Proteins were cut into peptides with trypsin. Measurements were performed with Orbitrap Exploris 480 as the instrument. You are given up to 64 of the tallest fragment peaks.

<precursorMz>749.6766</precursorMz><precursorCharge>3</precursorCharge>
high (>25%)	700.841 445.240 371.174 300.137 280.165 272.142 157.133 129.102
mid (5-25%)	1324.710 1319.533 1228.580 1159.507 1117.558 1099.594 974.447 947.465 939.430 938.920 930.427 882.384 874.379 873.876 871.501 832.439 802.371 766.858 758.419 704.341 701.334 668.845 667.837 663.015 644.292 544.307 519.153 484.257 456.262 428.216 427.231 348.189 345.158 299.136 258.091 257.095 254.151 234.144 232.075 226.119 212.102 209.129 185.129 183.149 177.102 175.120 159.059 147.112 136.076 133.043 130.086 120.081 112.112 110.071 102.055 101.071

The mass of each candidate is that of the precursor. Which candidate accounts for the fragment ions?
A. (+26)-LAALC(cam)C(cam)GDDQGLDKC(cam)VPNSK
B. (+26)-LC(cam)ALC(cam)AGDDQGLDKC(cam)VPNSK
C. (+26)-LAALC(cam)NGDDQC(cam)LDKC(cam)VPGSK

Candidate B.

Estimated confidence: fairly confident, 90%
Fragment ions:
mz,ion
101.071,Q immonium
112.112,a1+
129.102,y1-H2O+
130.086,y1-NH3+
133.043,C(cam) immonium
147.112,y1+
157.133,int(AL-CO)
185.129,int(AL)
212.102,int(PN)
232.075,int(C(cam)A)
234.144,y2+
272.142,a2+
299.136,int(PNS)
300.137,b2+
345.158,int(C(cam)AL)
348.189,y3+
371.174,b3+
427.231,y4-H2O+
428.216,y4-NH3+
445.240,y4+
456.262,a4+
484.257,b4+
544.307,y5+
644.292,b5+
704.341,y6+
766.858,y14++
802.371,y15++
832.439,y7+
873.876,y16-NH3++
874.379,y16-NH3++ isotope
882.384,y16++
930.427,y8-NH3+
938.920,y17++
947.465,y8+
974.447,y18++
1117.558,y10+
1228.580,y11-NH3+